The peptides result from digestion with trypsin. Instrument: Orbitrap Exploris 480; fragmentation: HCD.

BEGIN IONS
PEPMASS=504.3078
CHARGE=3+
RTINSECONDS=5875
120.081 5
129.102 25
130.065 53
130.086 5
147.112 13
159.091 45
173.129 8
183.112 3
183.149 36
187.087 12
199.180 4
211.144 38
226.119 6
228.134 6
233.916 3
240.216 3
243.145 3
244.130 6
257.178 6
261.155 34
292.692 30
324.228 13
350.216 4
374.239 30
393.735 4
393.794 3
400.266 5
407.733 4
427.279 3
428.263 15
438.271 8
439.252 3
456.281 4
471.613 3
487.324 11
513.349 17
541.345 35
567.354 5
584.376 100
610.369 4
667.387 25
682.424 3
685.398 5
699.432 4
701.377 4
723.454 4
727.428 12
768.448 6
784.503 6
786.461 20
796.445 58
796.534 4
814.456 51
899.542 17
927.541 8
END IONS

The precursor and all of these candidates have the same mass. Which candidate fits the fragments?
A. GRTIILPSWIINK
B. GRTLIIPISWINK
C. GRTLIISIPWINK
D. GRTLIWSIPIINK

Best fit: D
Matching b and y ions: 6 for A, 5 for B, 5 for C and 12 for D.

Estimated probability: 0.99
Annotation:
ion	m/z
y1-H2O	129.102
y1-NH3	130.086
y1	147.112
imm(W)	159.091
int. IP-CO	183.149
int. IP	211.144
int. IN	228.134
y2-H2O	243.145
y2-NH3	244.130
y2	261.155
y5^2	292.692
int. IPI	324.228
y3	374.239
a4	400.266
b7^2	407.733
b4	428.263
int. PIIN	438.271
y4	487.324
a5	513.349
b5	541.345
y5-NH3	567.354
y5	584.376
a6	699.432
b6	727.428
a7	786.461
b7-H2O	796.445
b7	814.456
a8	899.542
b8	927.541